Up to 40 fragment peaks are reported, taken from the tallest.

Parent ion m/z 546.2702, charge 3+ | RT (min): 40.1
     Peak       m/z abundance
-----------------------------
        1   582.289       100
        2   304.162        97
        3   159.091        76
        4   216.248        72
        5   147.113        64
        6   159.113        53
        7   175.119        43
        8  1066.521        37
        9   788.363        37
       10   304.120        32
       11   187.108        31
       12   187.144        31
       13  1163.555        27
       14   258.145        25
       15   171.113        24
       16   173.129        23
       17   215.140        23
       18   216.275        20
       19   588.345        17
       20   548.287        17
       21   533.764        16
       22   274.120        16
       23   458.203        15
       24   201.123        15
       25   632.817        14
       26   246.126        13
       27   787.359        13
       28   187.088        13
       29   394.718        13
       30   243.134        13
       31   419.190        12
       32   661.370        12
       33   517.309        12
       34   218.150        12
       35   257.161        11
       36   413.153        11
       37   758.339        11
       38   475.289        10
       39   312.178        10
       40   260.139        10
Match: VSWTPPSDSVDRYK, very likely
Modifications: none; Intensity explained: 35%; Cleavages seen: 5 of 13; Observed mass: 1635.789 Da; Order not shown by the fragments: V1-S2, P6-Y13
Peak annotations:
m/z 147.11: y1
m/z 159.09: immonium W
m/z 159.11: a2
m/z 187.11: b2
m/z 533.76: y9(2+)
m/z 582.29: y10(2+)
m/z 632.82: y11(2+)
m/z 1066.52: y9

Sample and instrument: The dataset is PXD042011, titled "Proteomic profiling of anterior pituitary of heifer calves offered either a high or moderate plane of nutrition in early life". Material from Bos taurus was analysed. Recorded for this sample: material: anterior pituitary; treatment: high plane of nutrition; time: 21 weeks of age. enzyme=trypsin. Instrument: Q Exactive HF, HCD.